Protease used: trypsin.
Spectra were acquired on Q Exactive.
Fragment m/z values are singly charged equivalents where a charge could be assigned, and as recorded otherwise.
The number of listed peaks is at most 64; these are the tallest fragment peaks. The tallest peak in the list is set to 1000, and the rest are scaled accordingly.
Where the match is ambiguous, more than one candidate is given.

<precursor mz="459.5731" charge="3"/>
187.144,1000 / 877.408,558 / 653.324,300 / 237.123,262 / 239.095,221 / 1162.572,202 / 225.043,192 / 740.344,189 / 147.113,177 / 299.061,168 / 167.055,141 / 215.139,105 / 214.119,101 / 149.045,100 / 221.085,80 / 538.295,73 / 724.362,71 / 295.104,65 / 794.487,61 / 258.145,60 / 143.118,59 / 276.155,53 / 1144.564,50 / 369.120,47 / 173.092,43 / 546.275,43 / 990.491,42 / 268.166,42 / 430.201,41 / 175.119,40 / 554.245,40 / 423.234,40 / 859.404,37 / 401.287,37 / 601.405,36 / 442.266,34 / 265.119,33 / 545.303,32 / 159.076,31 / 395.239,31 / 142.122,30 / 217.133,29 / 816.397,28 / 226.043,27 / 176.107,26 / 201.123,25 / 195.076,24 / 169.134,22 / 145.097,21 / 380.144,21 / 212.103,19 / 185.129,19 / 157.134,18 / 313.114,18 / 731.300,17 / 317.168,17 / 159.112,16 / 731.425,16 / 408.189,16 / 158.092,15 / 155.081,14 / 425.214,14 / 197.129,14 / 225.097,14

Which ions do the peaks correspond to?
145.097: AT-CO internal
147.113: y1
155.081: AT-H2O internal
157.134: LA-CO internal
173.092: AT internal
185.129: LA internal
187.144: a2
197.129: b2-H2O
215.139: b2
225.097: HS internal
258.145: y2-H2O
268.166: b3-H2O
276.155: y2
423.234: ATIH internal
430.201: y7-H2O++
546.275: y9++
554.245: y4
740.344: y6
859.404: y7-H2O
877.408: y7
990.491: y8
1144.564: y10-H2O
1162.572: y10

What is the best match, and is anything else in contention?
TLATIHSVDYEK
Match probability: 0.99
Not ruled out: none close

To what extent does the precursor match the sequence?
With a calculated m/z of 459.5734, the error comes to -0.6 ppm.

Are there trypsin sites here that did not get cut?
None were missed.